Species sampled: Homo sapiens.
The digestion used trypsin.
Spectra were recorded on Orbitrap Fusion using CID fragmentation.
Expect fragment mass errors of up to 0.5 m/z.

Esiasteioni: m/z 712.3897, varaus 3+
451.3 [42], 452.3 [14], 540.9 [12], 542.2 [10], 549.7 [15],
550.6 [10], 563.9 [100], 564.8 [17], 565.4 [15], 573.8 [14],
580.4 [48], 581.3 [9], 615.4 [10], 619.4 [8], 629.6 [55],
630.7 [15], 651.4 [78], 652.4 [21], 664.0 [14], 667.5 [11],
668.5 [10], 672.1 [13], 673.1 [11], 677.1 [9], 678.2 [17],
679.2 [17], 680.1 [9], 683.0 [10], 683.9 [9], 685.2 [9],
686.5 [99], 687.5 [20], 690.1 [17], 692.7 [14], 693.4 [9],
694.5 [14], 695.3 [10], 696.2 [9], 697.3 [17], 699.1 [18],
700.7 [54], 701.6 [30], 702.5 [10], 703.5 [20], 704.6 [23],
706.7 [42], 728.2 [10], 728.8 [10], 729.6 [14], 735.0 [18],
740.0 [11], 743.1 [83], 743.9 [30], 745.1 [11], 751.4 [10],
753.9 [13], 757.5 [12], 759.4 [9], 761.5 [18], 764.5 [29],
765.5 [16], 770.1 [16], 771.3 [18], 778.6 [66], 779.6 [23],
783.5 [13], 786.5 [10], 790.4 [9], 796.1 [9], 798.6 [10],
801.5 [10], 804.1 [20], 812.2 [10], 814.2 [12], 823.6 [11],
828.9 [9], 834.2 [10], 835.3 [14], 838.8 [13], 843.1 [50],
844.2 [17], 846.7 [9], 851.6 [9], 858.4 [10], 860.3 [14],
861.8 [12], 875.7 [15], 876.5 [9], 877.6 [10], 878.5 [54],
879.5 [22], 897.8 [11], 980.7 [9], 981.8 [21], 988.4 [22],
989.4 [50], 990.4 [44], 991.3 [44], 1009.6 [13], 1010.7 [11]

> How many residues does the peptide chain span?
12 residues.

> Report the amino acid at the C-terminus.
Lysine, written K.

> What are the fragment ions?
ion	m/z
y1	451.3
y2	580.4
y3	651.4
y4	764.5
y5	878.5
y6	1009.6
y7++	573.8
y9++	704.6
b5	989.4
b6++	563.9
b7++	629.6
b8++	686.5
b9++	743.1
b10++	778.6
b11++	843.1
precursor-H2O+++	706.7
y2 13C	581.3
y3 13C	652.4
y4 13C	765.5
y5 13C	879.5

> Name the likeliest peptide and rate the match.
(tmtpro)-FIYFNHMNLAEK(tmtpro), probability 0.99